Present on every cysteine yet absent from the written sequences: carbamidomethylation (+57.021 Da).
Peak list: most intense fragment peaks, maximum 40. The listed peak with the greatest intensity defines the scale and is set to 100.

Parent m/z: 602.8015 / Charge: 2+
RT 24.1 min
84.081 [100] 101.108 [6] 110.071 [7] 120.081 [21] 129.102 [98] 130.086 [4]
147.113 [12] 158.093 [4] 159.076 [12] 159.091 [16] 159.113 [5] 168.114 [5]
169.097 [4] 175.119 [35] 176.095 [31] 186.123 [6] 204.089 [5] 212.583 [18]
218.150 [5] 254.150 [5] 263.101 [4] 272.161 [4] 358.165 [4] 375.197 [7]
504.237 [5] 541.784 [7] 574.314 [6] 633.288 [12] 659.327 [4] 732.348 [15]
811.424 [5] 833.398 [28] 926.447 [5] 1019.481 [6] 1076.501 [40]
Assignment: KGWTVEEAER, probability 99%
Modifications: none
Elemental formula: C52H81N15O18
Theoretical neutral mass: 1203.5884 Da
Backbone bonds with an ion: 8 of 9
Order not shown by the fragments: A8-E9
Ions assigned:
84.081 [100][imm. K-NH3] 101.108 [6][a1] 110.071 [7][?] 120.081 [21][?] 129.102 [98][?] 130.086 [4][?]
147.113 [12][?] 158.093 [4][y1-NH3] 159.076 [12][?] 159.091 [16][imm. W] 159.113 [5][?] 168.114 [5][b2-H2O]
169.097 [4][b2-NH3] 175.119 [35][y1] 176.095 [31][?] 186.123 [6][b2] 204.089 [5][?] 212.583 [18][?]
218.150 [5][?] 254.150 [5][?] 263.101 [4][?] 272.161 [4][?] 358.165 [4][y6-NH3++] 375.197 [7][y3]
504.237 [5][y4] 541.784 [7][?] 574.314 [6][?] 633.288 [12][y5] 659.327 [4][?] 732.348 [15][y6]
811.424 [5][?] 833.398 [28][y7] 926.447 [5][?] 1019.481 [6][y8] 1076.501 [40][y9]

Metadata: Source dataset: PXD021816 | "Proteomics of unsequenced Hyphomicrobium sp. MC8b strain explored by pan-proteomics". Biological source: Hyphomicrobium sp. MC8b. Experimental condition: strain: MC8b; material: cells; medium: mineral minimal medium; time: exponential phase; genome: PRJEB40967. Proteolysis: trypsin. Instrument for these spectra: Q Exactive HF.